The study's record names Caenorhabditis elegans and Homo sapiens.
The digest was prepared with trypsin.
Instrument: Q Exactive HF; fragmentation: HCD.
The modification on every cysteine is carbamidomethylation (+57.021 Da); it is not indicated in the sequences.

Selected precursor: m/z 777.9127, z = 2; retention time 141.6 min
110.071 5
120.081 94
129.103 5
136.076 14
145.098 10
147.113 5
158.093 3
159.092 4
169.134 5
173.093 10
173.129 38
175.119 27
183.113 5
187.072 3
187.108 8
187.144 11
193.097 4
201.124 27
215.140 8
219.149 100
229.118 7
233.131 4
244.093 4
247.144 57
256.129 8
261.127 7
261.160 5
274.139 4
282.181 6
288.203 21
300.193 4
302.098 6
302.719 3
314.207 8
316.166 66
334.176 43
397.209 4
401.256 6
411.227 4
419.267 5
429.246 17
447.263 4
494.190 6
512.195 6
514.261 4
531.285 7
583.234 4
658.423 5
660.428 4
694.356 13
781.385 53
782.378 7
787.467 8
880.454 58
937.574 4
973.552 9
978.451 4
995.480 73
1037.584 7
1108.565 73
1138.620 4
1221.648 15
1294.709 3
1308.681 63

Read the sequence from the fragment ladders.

Precursor neutral mass is 1553.811 Da (m/z 777.9127, charge state 2+).

y ions in order from the C-terminus, measured from water plus a proton (19.018):
y1 175.119: +156.101 = R
y2 288.203: +113.084 = L/I
y4 531.285: +243.082 = a mass that would fit D + Q, or E + N, or G + W
y5 694.356: +163.071 = Y
y6 781.385: +87.029 = S
y7 880.454: +99.069 = V
y8 995.480: +115.026 = D
y9 1108.565: +113.085 = L/I
y10 1221.648: +113.083 = L/I
y11 1308.681: +87.033 = S
Remainder from the last y ion to MH+: 246.14 = a mass that would fit F + V

Start at 1.007 (a proton) and follow the b series from the N-terminus:
b2 247.144: +246.137 = a mass that would fit F + V
b3 334.176: +87.032 = S
b4 447.263: +113.087 = L/I

What the steps support is [gap 246.137]SLLDVSY[gap 243.082]LR; they leave the rest open. L is written for L/I.

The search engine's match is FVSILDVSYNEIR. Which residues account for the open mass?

- FV: calculated 246.137, observed 246.137
- NE: calculated 243.086, observed 243.082
Its calculated mass is 1553.809 Da, and the precursor gives 1553.811.

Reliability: confident, 99%
Fragment matches:
  175.119 y1
  288.203 y2
  531.285 y4
  694.356 y5
  781.385 y6
  880.454 y7
  995.480 y8
  1108.565 y9
  1221.648 y10
  1308.681 y11
  247.144 b2
  334.176 b3
  447.263 b4
  158.093 y1-NH3
  514.261 y4-NH3
  978.451 y8-NH3
  316.166 b3-H2O
  429.246 b4-H2O
  219.149 a2
  419.267 a4
  173.129 internal-SI-CO
  183.113 internal-SI-H2O
  187.108 internal-VS
  201.124 internal-SI
  229.118 internal-LD
  244.093 internal-NE
  282.181 internal-VSI-H2O
  300.193 internal-VSI
  314.207 internal-SIL
  494.190 internal-SYNE
  120.081 F immonium
  136.076 Y immonium